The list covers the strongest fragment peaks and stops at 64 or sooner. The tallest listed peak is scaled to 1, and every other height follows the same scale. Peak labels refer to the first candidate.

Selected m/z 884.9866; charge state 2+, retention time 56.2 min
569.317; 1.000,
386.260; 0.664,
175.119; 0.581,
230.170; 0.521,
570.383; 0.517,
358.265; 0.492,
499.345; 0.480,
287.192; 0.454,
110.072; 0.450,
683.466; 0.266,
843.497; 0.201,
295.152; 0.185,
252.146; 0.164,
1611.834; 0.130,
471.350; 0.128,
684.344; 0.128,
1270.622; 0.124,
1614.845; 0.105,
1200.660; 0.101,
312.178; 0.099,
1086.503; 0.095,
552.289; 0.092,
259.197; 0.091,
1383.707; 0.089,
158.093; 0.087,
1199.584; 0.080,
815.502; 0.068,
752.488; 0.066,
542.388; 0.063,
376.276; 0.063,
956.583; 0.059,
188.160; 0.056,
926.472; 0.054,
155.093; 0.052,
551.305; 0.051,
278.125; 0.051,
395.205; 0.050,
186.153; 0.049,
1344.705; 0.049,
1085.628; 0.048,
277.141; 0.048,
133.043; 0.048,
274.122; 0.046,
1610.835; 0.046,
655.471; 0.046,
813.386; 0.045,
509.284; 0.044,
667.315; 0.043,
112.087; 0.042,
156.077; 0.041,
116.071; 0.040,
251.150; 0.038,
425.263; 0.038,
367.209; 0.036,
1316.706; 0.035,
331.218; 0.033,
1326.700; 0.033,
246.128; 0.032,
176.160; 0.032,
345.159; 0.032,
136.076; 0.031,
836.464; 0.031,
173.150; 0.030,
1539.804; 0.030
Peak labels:
- y1, 175.12
- y2, 312.18
- y3, 425.26
- y5, 569.32
- y6, 684.34
- y7, 813.39
- y8, 926.47
- y9, 1086.50
- y10, 1199.58
- y11, 1270.62
- y12, 1383.71
- b1, 287.19
- b2, 386.26
- b3, 499.35
- b4, 570.38
- b5, 683.47
- b6, 843.50
- b7, 956.58
- b8, 1085.63
- b9, 1200.66
- b11, 1344.71
- y1-17, 158.09
- y2-17, 295.15
- y5-18, 551.31
- y5-17, 552.29
- y6-17, 667.32
- b11-18, 1326.70
- a1, 259.20
- a2, 358.27
- a3, 471.35
- a4, 542.39
- a5, 655.47
- a6, 815.50
- a11, 1316.71
- LC[+57.0215]-28 internal, 246.13
- IH internal, 251.15
- LC[+57.0215] internal, 274.12
- ALC[+57.0215] internal, 345.16
- GSIH internal, 395.21
- immonium H, 110.07
- immonium R-17, 112.09
- immonium C(cam), 133.04
- intact tag, 230.17
Likeliest peptide: [+229.1629]-GVIALC[+57.0215]IEDGSIHR
Assignment confidence: 0.99
Mods: a TMT 6/10/11-plex tag on the N-terminus and carbamidomethylation on C6 | Theoretical neutral mass: 1767.9504 Da | Backbone bonds with an ion: 12 of 13 | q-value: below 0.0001 | Organism: Mus musculus | Precursor neutral mass: 1767.959 Da | Order not fixed by the main ion series: G10-S11

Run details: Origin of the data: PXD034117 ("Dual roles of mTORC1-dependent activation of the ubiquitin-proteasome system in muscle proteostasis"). The sample under study is from Mus musculus. The protein sample was treated with trypsin for digestion. The instrument in this experiment was Q Exactive HF.